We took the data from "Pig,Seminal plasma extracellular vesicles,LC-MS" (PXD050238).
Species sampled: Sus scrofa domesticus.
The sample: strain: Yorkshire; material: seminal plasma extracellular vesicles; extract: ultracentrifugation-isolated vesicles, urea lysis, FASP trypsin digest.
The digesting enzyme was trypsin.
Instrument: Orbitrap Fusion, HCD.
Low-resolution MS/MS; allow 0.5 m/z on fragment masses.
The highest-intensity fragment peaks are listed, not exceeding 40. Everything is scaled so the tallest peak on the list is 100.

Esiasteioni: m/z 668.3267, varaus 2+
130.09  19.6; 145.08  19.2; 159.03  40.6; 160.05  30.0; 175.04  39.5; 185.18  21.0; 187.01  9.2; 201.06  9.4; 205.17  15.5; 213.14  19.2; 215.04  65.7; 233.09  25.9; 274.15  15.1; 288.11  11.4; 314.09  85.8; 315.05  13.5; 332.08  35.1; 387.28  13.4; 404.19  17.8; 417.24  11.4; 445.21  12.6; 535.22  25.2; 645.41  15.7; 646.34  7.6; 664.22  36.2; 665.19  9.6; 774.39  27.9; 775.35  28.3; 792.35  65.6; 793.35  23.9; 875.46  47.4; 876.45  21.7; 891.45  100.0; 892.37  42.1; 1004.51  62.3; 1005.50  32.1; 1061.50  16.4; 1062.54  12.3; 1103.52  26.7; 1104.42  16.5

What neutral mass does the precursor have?
Taking the proton mass 1.00728 off the m/z and then multiplying by 2 gives 1334.639 Da.

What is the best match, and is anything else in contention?
MTVIVQEMGGDR (secure)

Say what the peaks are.
175.04 -> y1 | 205.17 -> a2 | 215.04 -> b2-H2O | 233.09 -> b2 | 314.09 -> b3-H2O | 332.08 -> b3 | 404.19 -> y4 | 417.24 -> a4 | 445.21 -> b4 | 535.22 -> y5 | 664.22 -> y6 | 665.19 -> y6 M+1 | 774.39 -> y7-H2O | 775.35 -> y7-NH3 | 792.35 -> y7 | 793.35 -> y7 M+1 | 891.45 -> y8 | 892.37 -> y8 M+1 | 1004.51 -> y9 | 1005.50 -> y9 M+1 | 1103.52 -> y10 | 1104.42 -> y10 M+1

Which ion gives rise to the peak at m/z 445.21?
You are looking at b4 at m/z 445.21, which corresponds to the first 4 residues (MTVI), charge 1+.

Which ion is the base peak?
mz=891.45; ion=y8; description=the last 8 residues (VQEMGGDR), charge 1+

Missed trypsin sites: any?
There are none.